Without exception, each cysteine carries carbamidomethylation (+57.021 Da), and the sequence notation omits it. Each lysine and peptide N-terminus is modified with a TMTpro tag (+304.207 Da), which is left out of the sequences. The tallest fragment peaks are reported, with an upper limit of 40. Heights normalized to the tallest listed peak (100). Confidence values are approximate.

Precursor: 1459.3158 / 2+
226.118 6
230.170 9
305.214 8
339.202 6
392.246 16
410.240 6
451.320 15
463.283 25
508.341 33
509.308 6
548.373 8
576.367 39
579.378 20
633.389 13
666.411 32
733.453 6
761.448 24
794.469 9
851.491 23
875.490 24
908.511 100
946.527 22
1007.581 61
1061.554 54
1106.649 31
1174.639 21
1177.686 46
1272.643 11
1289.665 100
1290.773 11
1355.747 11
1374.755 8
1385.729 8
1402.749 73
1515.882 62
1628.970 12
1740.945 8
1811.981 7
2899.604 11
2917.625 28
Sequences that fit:
- SAIGQNADLDLPQIAVVGGQSAGK	high
Elemental formula: C114[13C]14H215N31[15N]4O41; Share of listed intensity explained: 97%; Bond coverage: 22 of 23; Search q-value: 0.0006; Termini: one end was not made by the enzyme; Residues whose order the peaks leave open: P12-Q13
Ion assignments: int(PQ) 226.118 | tag ion 305.214 | int(LPQ) 339.202 | b1 392.246 | int(PQIA) 410.240 | y1 451.320 | b2 463.283 | y2 508.341 | int(PQIAV) 509.308 | a3 548.373 | b3 576.367 | y3 579.378 | b4 633.389 | y4 666.411 | a5 733.453 | b5 761.448 | y5 794.469 | y6 851.491 | b6 875.490 | y7 908.511 | b7 946.527 | y8 1007.581 | b8 1061.554 | y9 1106.649 | b9 1174.639 | y10 1177.686 | b10-NH3 1272.643 | b10 1289.665 | y11 1290.773 | a11 1374.755 | b11-NH3 1385.729 | b11 1402.749 | y13 1515.882 | y14 1628.970 | b14 1740.945 | b15 1811.981 | precursor 2917.625

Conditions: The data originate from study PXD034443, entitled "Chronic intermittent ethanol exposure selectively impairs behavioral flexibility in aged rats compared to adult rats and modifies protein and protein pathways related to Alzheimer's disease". Sample from Rattus norvegicus. Sample conditions: material: hippocampus; time: young adult (8 weeks old at start); tmt mix: ethanol gavage and water gavage rats; fraction: 4. Peptides were generated by digestion with trypsin. Data were collected on Q Exactive HF.